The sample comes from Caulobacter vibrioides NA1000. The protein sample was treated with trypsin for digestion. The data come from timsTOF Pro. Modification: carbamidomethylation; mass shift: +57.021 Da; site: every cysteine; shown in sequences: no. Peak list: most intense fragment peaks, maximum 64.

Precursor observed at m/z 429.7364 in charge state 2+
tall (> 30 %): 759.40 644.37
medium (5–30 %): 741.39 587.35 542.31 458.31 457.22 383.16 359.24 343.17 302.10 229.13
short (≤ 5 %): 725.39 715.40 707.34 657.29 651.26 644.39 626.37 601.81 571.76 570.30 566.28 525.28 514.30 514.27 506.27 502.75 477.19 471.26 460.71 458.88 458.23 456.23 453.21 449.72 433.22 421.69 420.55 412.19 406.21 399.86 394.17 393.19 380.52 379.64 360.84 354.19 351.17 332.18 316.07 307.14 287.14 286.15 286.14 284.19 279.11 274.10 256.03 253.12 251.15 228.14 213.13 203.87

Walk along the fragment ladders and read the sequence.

The precursor ion at m/z 429.7364 carries charge 2+, so its neutral mass is 857.458 Da.

y series, reading in from the C-terminus, initial value water plus a proton (19.018):
y? 359.24: +340.22 = a gap that this step does not resolve
y? 458.31: +99.07 = V
y? 587.35: +129.04 = E
y? 644.37: +57.02 = G
y? 759.40: +115.03 = D
The whole peptide (MH+) lies 99.07 above the last y ion, matching V

Putting the steps together: VDGEV[340.22]. This is not a full sequence.

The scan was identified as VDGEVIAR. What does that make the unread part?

IAR accounts for the 340.22 gap (calc. 340.222).
Whole peptide: calculated 857.461 Da, measured 857.458.

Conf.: 99%
Fragment ions: 228.14 -> y2-H2O, 229.13 -> y2-NH3, 284.19 -> internal-VIA, 302.10 -> internal-DGE, 359.24 -> y3, 383.16 -> b4-H2O, 458.31 -> y4, 587.35 -> y5, 644.37 -> y6, 741.39 -> y7-H2O, 759.40 -> y7